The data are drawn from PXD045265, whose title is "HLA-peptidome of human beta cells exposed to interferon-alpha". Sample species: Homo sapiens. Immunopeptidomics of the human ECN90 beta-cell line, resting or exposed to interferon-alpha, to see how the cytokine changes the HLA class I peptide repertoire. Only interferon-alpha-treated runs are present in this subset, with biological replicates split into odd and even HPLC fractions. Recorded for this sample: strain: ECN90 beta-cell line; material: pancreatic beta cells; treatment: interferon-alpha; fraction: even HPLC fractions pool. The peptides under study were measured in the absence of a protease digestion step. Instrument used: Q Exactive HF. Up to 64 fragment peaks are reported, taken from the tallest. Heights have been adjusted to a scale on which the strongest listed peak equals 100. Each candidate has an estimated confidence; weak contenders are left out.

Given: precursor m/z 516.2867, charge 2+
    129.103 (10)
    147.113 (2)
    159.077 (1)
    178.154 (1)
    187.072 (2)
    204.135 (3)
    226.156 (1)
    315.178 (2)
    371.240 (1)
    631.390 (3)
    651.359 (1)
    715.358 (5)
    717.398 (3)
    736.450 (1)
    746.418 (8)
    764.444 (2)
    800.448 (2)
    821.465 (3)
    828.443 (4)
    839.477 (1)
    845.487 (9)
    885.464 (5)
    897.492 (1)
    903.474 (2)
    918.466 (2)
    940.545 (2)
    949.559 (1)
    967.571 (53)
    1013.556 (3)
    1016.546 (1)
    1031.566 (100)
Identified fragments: precursor (1031.566); y1-18 (129.103); b7 (715.358); b9 (885.464); b8 (828.443); y2 (204.135); y7 (717.398); b9-64 (821.465); a8 (800.448); b8-64 (764.444); y1 (147.113); b3 (315.178); b2 (159.077); b7-64 (651.359)
Shortlist:
1. GTRPVGM[+15.9949]LGK, probability 90%
Modified residues: oxidation on M7
Calculated monoisotopic mass: 1030.5594 Da
Intensity explained: 61%
Bonds covered: 5 of 9
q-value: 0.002
Organism: Homo sapiens
Measured neutral mass: 1030.559 Da